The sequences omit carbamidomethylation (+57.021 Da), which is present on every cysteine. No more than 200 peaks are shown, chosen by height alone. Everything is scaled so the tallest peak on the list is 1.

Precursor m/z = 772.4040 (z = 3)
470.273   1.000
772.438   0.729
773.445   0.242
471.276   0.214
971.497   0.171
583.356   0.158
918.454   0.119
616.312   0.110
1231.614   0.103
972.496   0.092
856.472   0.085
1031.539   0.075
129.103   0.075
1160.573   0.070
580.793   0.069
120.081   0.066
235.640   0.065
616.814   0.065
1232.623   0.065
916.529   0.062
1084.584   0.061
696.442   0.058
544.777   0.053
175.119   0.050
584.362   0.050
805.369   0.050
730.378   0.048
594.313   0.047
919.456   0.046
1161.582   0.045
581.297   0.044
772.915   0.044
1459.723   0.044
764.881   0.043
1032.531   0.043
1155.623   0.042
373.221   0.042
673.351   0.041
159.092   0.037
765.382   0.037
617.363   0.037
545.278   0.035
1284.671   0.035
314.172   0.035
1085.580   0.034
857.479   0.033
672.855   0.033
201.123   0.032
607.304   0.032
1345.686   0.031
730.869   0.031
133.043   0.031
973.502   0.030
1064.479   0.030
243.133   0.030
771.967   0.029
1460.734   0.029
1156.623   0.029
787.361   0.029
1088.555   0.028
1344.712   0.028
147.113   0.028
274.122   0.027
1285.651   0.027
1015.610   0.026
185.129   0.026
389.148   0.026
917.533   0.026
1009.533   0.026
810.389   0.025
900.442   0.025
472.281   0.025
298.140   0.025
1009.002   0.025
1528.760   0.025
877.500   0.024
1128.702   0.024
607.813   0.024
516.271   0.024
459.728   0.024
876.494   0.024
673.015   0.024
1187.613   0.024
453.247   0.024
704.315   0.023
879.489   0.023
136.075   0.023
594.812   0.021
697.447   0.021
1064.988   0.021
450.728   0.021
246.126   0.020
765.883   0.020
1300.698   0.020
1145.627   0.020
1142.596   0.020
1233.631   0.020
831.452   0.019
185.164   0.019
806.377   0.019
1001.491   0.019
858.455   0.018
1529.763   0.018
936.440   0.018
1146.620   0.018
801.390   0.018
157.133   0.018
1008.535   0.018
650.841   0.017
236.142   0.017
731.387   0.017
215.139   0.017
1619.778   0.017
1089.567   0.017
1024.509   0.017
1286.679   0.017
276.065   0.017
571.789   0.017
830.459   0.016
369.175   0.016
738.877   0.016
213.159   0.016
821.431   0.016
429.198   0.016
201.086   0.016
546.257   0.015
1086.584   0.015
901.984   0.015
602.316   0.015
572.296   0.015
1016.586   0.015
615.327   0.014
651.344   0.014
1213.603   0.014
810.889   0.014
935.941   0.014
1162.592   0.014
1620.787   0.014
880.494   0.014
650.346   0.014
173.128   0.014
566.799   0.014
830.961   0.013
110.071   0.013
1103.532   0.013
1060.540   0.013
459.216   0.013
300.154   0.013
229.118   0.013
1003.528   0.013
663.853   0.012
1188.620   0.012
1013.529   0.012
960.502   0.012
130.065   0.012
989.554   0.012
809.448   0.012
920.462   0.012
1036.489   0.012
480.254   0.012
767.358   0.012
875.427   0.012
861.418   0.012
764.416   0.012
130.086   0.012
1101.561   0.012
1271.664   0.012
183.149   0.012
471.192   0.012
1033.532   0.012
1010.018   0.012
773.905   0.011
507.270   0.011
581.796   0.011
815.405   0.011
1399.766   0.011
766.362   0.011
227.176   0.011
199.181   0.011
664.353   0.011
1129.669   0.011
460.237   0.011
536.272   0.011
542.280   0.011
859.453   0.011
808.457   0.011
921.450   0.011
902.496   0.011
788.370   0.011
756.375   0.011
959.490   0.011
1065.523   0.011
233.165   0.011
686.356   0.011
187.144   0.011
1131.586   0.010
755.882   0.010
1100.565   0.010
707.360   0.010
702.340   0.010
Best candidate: KDGSASGTTLLEALDCILPPTR [0.99]
Mods: only the fixed ones
Chemical formula: C98H167N27O35S
Precursor mass error: +2.7 ppm
Matched intensity: 56%
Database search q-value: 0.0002
Source protein: Elongation factor 1-alpha 1 (Eef1a1, P10126)
Location: 219-240
Species: Mus musculus
Residues the ladder does not order: K1-A5, G7-T8, P20-T21
Peak identities:
y4: 470.273
y4 M+1: 471.276
y8: 971.497
y5: 583.356
b10: 918.454
b13 2+: 616.312
b13: 1231.614
y8 M+1: 972.496
y7: 856.472
b11: 1031.539
b12: 1160.573
b12 2+: 580.793
y4 2+: 235.640
b13 2+ M+1: 616.814
b13 M+1: 1232.623
y9: 1084.584
y6: 696.442
y1: 175.119
y5 M+1: 584.362
b9: 805.369
b10 M+1: 919.456
b12 M+1: 1161.582
b12 2+ M+1: 581.297
b15: 1459.723
y10: 1155.623
y3: 373.221
y11: 1284.671
internal LEA: 314.172
y9 M+1: 1085.580
y7 M+1: 857.479
b14 2+: 672.855
internal LD-CO: 201.123
b13-H2O 2+: 607.304
immonium C(cam): 133.043
y8 M+2: 973.502
internal LE: 243.133
b15 M+1: 1460.734
y10 M+1: 1156.623
b9-H2O: 787.361
b14: 1344.712
internal CI: 274.122
internal AL: 185.129
internal LDC: 389.148
b16 2+: 810.389
b10-H2O: 900.442
y4 M+2: 472.281
b11 2+: 516.271
b10 2+: 459.728
y4-NH3: 453.247
b8: 704.315
y6 M+1: 697.447
b10-H2O 2+: 450.728
internal CI-CO: 246.126
b13 M+2: 1233.631
b9 M+1: 806.377
internal AL-CO: 157.133
y4 2+ M+1: 236.142
internal TL: 215.139
b16: 1619.778
internal DC: 276.065
b12-H2O 2+: 571.789
internal EALD: 429.198
internal EA: 201.086
b6: 546.257
y9 M+2: 1086.584
b13-H2O: 1213.603
b16 2+ M+1: 810.889
b12 M+2: 1162.592
b16 M+1: 1620.787
b5: 459.216
internal ALD: 300.154
internal LD: 229.118
b14-H2O 2+: 663.853
b11-H2O: 1013.529
b10 M+2: 920.462
b11-H2O 2+: 507.270
b12 2+ M+2: 581.796
internal LL: 227.176
internal LL-CO: 199.181
b14-H2O 2+ M+1: 664.353
b9-H2O M+1: 788.370
internal TL-CO: 187.144

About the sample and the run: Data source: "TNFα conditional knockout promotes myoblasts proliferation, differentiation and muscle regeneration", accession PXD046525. The sample was obtained from Mus musculus. The study asks how loss of TNFα in muscle affects myoblast differentiation and which proteins in the TNFα pathway change. Primary myoblasts from floxed control and TNFα conditional knockout mice were differentiated for 2 days, and their nuclear and cytoplasmic proteins were profiled separately. Experimental condition: material: primary myoblasts; genotype: floxed control (Tnf flox); time: 2 days differentiation; extract: cytoplasmic protein fraction. For digestion, trypsin was used. Mass spectrometer: Orbitrap Exploris 480. Fragmentation method: HCD.